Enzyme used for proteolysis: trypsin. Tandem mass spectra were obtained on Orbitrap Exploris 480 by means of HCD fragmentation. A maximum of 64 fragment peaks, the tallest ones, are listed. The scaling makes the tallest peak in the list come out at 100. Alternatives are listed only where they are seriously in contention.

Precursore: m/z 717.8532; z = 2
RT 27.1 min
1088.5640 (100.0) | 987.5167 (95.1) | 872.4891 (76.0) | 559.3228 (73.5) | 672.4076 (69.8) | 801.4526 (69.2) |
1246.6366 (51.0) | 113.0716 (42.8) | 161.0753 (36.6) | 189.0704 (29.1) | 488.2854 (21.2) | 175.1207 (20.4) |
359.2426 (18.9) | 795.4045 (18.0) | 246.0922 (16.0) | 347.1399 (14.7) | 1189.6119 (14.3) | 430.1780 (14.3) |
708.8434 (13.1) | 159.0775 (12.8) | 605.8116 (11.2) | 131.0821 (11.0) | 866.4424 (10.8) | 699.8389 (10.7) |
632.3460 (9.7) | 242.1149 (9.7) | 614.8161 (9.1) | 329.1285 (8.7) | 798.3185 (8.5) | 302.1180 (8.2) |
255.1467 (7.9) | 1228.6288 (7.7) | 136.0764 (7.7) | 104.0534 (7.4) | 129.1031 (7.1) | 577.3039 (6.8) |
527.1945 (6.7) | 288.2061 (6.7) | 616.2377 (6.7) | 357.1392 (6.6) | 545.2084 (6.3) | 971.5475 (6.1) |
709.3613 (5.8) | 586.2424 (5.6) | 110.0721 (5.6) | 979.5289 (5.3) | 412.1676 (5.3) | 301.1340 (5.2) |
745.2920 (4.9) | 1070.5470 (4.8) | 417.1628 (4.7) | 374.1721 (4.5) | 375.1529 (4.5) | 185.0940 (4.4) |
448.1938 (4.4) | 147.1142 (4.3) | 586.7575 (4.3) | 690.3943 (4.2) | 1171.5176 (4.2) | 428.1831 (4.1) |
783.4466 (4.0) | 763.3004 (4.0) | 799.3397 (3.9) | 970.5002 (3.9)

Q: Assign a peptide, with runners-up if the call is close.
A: GMGTTDAEIAEALR
Conf.: 99%

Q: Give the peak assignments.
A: 104.0534 = immonium M; 131.0821 = int(GT-CO); 159.0775 = int(GT); 161.0753 = a2; 175.1207 = y1; 189.0704 = b2; 246.0922 = b3; 288.2061 = y2; 329.1285 = b4-H2O; 347.1399 = b4; 359.2426 = y3; 375.1529 = int(GTTD); 417.1628 = int(TDAE); 430.1780 = b5-H2O; 448.1938 = b5; 488.2854 = y4; 545.2084 = b6-H2O; 559.3228 = y5; 614.8161 = y12-H2O 2+; 616.2377 = b7-H2O; 672.4076 = y6; 708.8434 = prec-H2O 2+; 745.2920 = b8-H2O; 763.3004 = b8; 783.4466 = y7-H2O; 801.4526 = y7; 872.4891 = y8; 987.5167 = y9; 1070.5470 = y10-H2O; 1088.5640 = y10; 1189.6119 = y11; 1228.6288 = y12-H2O; 1246.6366 = y12

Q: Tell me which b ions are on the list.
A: b2, b3, b4, b5 and b8.

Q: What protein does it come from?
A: Carboxymuconolactone decarboxylase (DEACI_0858, A0A8S0XAP5), residues 65 to 78.

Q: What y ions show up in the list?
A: y1, y2, y3, y4, y5, y6, y7, y8, y9, y10, y11 and y12.

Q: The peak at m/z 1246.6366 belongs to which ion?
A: The identity of the m/z 1246.6366 peak is y12: the last 12 residues (GTTDAEIAEALR), charge 1+.